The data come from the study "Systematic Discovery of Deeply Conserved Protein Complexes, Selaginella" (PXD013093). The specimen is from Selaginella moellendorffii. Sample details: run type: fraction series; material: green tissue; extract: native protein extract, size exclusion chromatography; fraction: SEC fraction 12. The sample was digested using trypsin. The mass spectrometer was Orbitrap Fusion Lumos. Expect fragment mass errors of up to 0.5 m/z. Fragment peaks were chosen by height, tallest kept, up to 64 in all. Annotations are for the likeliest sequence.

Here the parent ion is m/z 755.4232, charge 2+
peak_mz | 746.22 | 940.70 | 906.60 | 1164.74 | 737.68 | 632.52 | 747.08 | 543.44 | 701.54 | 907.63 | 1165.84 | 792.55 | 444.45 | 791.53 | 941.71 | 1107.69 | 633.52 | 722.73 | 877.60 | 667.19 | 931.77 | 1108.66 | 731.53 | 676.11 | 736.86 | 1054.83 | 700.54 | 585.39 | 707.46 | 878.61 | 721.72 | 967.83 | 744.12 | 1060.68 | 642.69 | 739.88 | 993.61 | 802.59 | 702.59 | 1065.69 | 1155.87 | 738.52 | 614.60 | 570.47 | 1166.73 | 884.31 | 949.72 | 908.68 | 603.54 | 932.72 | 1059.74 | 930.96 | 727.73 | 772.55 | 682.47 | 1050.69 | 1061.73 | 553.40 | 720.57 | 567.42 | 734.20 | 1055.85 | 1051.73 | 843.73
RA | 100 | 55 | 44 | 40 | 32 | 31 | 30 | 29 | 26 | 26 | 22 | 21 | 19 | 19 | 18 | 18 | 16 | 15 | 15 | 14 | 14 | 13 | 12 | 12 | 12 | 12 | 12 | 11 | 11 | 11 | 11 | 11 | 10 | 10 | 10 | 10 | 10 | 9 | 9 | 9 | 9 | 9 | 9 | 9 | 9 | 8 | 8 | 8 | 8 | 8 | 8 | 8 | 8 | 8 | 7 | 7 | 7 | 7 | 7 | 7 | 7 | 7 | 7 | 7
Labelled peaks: [(543.44, "y5"), (553.40, "b6-NH3"), (570.47, "b6"), (614.60, "y6"), (642.69, "y14++"), (701.54, "y7"), (702.59, "y7 isotope"), (720.57, "b8-H2O"), (746.22, "precursor-H2O++"), (772.55, "y8"), (791.53, "b9-H2O"), (792.55, "b9-NH3"), (843.73, "y9"), (940.70, "y10"), (941.71, "y10 isotope"), (1054.83, "y11"), (1055.85, "y11 isotope"), (1155.87, "y12")]
Rank 1: IIGATNPAASAPGTIR (almost certain)
Modifications: none; Monoisotopic mass: 1508.8311 Da; Intensity explained: 36%; Neutral mass: 1508.832 Da